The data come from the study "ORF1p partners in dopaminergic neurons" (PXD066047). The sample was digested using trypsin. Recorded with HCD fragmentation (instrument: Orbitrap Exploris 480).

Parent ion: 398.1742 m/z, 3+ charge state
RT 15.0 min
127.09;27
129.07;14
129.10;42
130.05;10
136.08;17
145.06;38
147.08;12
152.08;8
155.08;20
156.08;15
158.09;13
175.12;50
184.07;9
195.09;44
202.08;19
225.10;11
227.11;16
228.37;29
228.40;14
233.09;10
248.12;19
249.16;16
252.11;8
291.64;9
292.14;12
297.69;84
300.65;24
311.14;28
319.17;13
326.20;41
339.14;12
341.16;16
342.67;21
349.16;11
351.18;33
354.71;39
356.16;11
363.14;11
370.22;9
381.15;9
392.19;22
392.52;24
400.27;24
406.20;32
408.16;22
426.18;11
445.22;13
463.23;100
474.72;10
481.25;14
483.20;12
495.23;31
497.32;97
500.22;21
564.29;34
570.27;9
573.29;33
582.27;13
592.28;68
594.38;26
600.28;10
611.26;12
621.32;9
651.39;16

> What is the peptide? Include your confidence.
HGSGSGQSPGHGQ [99%]

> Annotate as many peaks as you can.
147.08 y1, 341.16 y3, 495.23 y5, 248.12 y5^2, 582.27 y6, 291.64 y6^2, 195.09 b2, 339.14 b4, 426.18 b5, 483.20 b6, 611.26 b7, 129.07 y1-H2O, 130.05 y1-NH3, 381.15 y4-NH3, 408.16 b5-H2O, 233.09 b6-H2O^2